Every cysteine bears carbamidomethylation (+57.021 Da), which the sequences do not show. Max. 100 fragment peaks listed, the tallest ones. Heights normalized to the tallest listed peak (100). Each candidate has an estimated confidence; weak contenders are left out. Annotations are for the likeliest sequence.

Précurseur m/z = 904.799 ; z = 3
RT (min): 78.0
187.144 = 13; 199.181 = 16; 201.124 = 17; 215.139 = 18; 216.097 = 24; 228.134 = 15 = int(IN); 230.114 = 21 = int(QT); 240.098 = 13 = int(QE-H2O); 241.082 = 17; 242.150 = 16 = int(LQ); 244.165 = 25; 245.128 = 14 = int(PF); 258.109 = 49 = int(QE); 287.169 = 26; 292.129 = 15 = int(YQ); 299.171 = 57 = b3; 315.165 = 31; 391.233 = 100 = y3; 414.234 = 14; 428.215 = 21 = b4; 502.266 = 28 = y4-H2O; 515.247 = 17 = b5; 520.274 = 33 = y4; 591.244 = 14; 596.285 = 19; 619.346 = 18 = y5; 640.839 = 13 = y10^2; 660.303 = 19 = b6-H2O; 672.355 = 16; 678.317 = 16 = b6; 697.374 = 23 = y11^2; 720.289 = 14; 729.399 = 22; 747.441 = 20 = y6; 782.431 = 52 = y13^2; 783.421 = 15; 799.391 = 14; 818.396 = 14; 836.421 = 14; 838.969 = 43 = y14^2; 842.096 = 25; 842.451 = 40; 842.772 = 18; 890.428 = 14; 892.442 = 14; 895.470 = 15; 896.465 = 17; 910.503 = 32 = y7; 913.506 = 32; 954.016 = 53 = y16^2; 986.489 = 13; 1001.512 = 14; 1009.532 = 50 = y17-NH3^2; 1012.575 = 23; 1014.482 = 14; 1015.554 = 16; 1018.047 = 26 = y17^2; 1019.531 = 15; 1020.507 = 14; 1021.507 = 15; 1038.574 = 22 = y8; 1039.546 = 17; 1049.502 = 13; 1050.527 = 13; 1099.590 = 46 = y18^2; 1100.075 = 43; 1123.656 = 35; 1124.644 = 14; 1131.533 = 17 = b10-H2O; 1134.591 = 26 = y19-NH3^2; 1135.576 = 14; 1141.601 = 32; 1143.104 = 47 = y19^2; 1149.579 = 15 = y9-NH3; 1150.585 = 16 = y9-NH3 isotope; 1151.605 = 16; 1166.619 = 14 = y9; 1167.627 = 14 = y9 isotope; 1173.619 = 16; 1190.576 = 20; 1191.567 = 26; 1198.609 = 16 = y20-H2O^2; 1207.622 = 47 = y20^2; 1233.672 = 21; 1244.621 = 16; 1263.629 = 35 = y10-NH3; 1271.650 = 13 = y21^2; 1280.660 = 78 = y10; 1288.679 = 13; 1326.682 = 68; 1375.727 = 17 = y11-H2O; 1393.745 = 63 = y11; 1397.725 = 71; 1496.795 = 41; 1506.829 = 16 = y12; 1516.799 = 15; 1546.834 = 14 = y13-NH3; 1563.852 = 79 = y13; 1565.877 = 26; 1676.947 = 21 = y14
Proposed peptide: GLQESYQTEIGIINQQYKVEPFK
Confidence: near certain, 99%
Next best: n/a
Mods: none | Bonds covered: 18 of 22 | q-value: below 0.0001 | Order taken from the database: G1-L2, T8-E9, P21-K23

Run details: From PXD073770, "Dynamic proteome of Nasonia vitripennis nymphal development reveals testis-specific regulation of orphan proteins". The sample was obtained from Nasonia vitripennis. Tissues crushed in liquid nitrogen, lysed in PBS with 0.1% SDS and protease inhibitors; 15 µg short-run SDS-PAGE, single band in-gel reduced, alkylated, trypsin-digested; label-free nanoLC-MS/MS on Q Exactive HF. Digestion of the proteins employed trypsin. The measurements were made on Q Exactive HF.